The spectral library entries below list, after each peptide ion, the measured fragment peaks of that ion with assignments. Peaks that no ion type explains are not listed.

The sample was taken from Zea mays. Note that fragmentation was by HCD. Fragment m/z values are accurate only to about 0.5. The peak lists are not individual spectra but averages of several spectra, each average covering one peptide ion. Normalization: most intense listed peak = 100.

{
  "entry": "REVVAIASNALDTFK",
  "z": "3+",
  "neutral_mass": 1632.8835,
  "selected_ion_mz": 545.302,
  "ms2": [[385.29, 7, "b3"], [395.32, 14, "y3"], [456.37, 7, "a4"], [492.36, 3, "y4-H2O"], [510.34, 19, "y4"], [527.44, 19, "a5"], [538.40, 2, "b5-NH3"], [555.42, 100, "b5"], [623.45, 23, "y5"], [640.53, 21, "a6"], [668.52, 56, "b6"], [669.49, 12, "b6 M+1"], [694.49, 19, "y6"], [711.51, 8, "a7"], [739.55, 21, "b7 or y14 2+"], [808.51, 23, "y7"], [809.52, 8, "y7 M+1"], [878.51, 7, "y8-NH3"], [895.54, 26, "y8"], [896.53, 6, "y8 M+1"], [940.63, 3, "b9"], [949.54, 7, "y9-NH3"], [966.55, 16, "y9"]]
}
P(correct): 0.99

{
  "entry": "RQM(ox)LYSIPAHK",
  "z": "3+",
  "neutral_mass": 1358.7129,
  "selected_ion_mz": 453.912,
  "ms2": [[136.02, 100, "imm. Y"], [147.14, 14, "y1"], [216.77, 51, "b3 2+"], [266.25, 30, "y2-H2O"], [284.25, 44, "y2"], [337.28, 6, "y3-H2O"], [355.26, 13, "y3"], [398.35, 8, "b6 2+"], [432.28, 75, "b3"], [433.22, 12, "b3 M+1"], [434.30, 17, "y4-H2O"], [517.41, 47, "a4"], [545.38, 79, "b4"], [546.37, 16, "b4 M+1"], [565.45, 9, "y5"], [652.48, 29, "y6"], [653.46, 7, "y6 M+1"], [708.46, 19, "b5"], [777.49, 31, "b6-H2O"], [778.50, 8, "b6-H2O M+1"], [795.46, 40, "b6"], [796.48, 9, "b6 M+1"], [815.54, 9, "y7"]]
}
P(correct): 0.99

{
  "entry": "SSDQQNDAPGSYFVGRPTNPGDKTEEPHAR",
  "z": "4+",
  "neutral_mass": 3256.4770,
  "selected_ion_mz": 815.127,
  "ms2": [[480.33, 9, "y4"], [609.44, 4, "y5"], [738.53, 6, "y6"], [739.46, 3, "y6 M+1"], [799.12, 11, "y22-H2O 3+ or y22-NH3 3+"], [805.19, 100, "y22 3+"], [828.67, 21, "y23 3+"], [839.49, 8, "y7"], [840.48, 3, "y7 M+1"], [881.73, 13, "y16 2+"], [905.13, 8, "y25 3+"], [931.21, 9, "y17 2+"], [967.53, 9, "y8"], [1004.80, 14, "y18 2+"], [1086.29, 10, "y19 2+"], [1129.88, 4, "y20 2+"], [1158.35, 11, "y21 2+"], [1206.87, 35, "y22 2+"], [1242.46, 3, "y23 2+"]]
}
P(correct): 0.99

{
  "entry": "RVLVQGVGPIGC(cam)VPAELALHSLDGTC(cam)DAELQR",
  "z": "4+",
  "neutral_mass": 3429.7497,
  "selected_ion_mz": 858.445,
  "ms2": [[416.38, 7, "y3"], [468.42, 9, "b4"], [510.50, 9, "b10 2+"], [596.48, 14, "b5"], [616.45, 16, "y5"], [617.48, 5, "y5 M+1"], [653.52, 19, "b6"], [654.56, 8, "b6 M+1"], [699.72, 6, "y19 3+"], [724.64, 17, "a7"], [732.54, 9, "y20 3+"], [751.65, 7, "y13 2+"], [752.63, 37, "b7 or b15 2+"], [809.63, 44, "b8"], [810.63, 19, "b8 M+1"], [891.54, 8, "y7"], [964.37, 9, "y17 2+"], [1019.73, 11, "b10"], [1039.84, 16, "y19-H2O 2+"], [1048.89, 100, "y19 2+"], [1076.79, 7, "b11"], [1098.38, 8, "y20 2+"], [1164.57, 10, "y10"], [1178.42, 10, "y21 2+"], [1206.90, 31, "y22 2+"], [1236.74, 6, "b12"], [1277.65, 8, "y11"], [1307.86, 9, "a13"], [1335.84, 9, "b13"], [1336.84, 7, "b13 M+1"], [1364.68, 18, "y12"], [1365.66, 13, "y12 M+1"], [1501.74, 16, "y13"], [1502.73, 11, "y13 M+1"]]
}
P(correct): 0.99